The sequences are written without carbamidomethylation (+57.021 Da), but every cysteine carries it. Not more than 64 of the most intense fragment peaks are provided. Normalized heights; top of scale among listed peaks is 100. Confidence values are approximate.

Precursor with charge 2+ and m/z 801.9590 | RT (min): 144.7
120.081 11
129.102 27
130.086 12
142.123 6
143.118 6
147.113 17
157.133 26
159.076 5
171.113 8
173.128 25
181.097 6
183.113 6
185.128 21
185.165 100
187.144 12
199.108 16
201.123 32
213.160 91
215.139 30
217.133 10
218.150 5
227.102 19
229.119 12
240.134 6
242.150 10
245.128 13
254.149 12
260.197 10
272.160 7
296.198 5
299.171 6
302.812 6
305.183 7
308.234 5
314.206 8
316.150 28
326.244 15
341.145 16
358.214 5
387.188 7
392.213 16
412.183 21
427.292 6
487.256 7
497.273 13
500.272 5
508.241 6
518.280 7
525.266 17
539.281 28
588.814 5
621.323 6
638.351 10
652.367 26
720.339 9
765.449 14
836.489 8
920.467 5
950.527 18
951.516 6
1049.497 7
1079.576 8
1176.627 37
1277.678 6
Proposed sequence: LVLTPENALLFSSAK
Estimated confidence: 0.99
Competing matches: none
Modified residues: none
Theoretical neutral mass: 1601.9029 Da
Share of listed intensity explained: 75%
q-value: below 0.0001
From protein: Carbon-nitrogen hydrolase (PMI3637, B4EX36)
Position in protein: 37-51
Observed mass: 1601.903 Da
Residues the ladder does not order: L1-V2
Fragment ions: 147.113 -> y1; 218.150 -> y2; 305.183 -> y3; 392.213 -> y4; 539.281 -> y5; 652.367 -> y6; 765.449 -> y7; 836.489 -> y8; 950.527 -> y9; 1079.576 -> y10; 1176.627 -> y11; 588.814 -> y11^2; 1277.678 -> y12; 213.160 -> b2; 326.244 -> b3; 427.292 -> b4; 129.102 -> y1-H2O; 130.086 -> y1-NH3; 201.123 -> y2-NH3; 308.234 -> b3-H2O; 185.165 -> a2; 157.133 -> internal-AL-CO; 159.076 -> internal-SA; 171.113 -> internal-TP-CO; 181.097 -> internal-TP-H2O; 185.128 -> internal-AL; 187.144 -> internal-LT-CO; 199.108 -> internal-TP; 215.139 -> internal-LT; 227.102 -> internal-PE; 296.198 -> internal-VLT-H2O; 299.171 -> internal-NAL; 314.206 -> internal-VLT; 341.145 -> internal-PEN; 412.183 -> internal-PENA; 525.266 -> internal-PENAL; 638.351 -> internal-PENALL; 120.081 -> F immonium

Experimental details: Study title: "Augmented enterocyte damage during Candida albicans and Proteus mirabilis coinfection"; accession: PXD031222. Species in the dataset: Candida albicans and Proteus mirabilis HI4320. The sample: strain: HI4320; medium: KBM cell culture medium; treatment: none (unconditioned medium); time: 5 h. Protein cleavage by trypsin. For these measurements the instrument was Q Exactive HF.